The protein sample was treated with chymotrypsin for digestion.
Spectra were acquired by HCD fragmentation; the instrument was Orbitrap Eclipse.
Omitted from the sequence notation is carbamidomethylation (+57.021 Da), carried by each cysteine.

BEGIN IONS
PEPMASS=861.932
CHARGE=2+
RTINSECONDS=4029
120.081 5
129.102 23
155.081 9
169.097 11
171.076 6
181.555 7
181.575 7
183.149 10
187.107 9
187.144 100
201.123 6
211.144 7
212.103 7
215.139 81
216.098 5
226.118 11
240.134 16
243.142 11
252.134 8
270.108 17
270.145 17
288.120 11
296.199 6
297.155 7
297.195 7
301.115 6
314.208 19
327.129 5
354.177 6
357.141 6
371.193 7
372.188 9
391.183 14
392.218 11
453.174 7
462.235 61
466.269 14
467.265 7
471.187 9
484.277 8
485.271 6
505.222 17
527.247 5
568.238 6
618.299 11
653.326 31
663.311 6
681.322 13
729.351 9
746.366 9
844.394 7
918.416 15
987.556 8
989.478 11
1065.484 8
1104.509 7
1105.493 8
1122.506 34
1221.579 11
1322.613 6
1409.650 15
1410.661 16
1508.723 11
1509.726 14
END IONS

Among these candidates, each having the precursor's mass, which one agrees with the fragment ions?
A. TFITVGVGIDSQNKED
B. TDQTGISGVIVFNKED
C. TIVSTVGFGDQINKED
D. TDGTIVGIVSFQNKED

Candidate C.

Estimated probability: 99%
Peak labels: [(391.183, "y3"), (505.222, "y4"), (618.299, "y5"), (746.366, "y6"), (918.416, "y8"), (1065.484, "y9"), (1122.506, "y10"), (1221.579, "y11"), (1322.613, "y12"), (1409.650, "y13"), (1508.723, "y14"), (215.139, "b2"), (314.208, "b3"), (729.351, "y6-17"), (1104.509, "y10-18"), (1105.493, "y10-17"), (296.199, "b3-18"), (484.277, "b5-18"), (187.144, "a2"), (169.097, "int VS-18"), (187.107, "int VS"), (201.123, "int TV"), (301.115, "int GDQ"), (354.177, "int NKE-18"), (372.188, "int NKE"), (485.271, "int INKE"), (120.081, "F immonium"), (1410.661, "y13 iso1"), (1509.726, "y14 iso1")]